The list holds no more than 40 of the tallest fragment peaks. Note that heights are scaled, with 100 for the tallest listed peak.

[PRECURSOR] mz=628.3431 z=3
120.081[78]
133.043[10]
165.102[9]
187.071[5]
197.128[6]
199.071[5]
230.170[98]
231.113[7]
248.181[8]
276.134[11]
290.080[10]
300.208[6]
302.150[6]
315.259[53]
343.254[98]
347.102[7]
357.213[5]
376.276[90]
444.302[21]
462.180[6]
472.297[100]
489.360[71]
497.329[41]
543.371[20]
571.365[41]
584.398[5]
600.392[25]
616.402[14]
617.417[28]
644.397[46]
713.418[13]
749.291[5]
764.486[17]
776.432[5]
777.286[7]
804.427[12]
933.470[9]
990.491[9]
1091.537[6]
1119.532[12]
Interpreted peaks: 230.170: tag ion; 343.254: b1; 376.276: y1; 120.081: imm(F); 489.360: y2; 315.259: a1; 644.397: b4; 497.329: b3; 617.417: y3; 600.392: y3-17; 764.486: y4; 616.402: a4; 1119.532: b8; 804.427: b5; 276.134: internal FQ; 290.080: internal C(+57.02)E; 133.043: imm(C(cam)); 933.470: b6; 990.491: b7; 347.102: internal C(+57.02)EG; 1091.537: a8; 302.150: internal PGF; 462.180: internal PGFC(+57.02); 776.432: a5; 187.071: internal EG
Best match: (+229.16)-IPGFC(+57.02)EGEFQIK(+229.16)
Estimated confidence: secure, 99%
Chemical formula: C81[13C]8H137N17[15N]2O23S
Explained intensity: 75%
Cleavages seen: 10 of 11
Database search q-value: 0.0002
Source protein: Serine incorporator 3 (Serinc3, Q5U2V2)
Organism: Rattus norvegicus
Measured neutral mass: 1882.007 Da

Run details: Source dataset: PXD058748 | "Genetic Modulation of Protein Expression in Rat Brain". Species: Rattus norvegicus. Conditions of this sample: material: whole brain. The enzyme used for digestion was trypsin. Fragmentation by HCD; spectra measured on Orbitrap Fusion.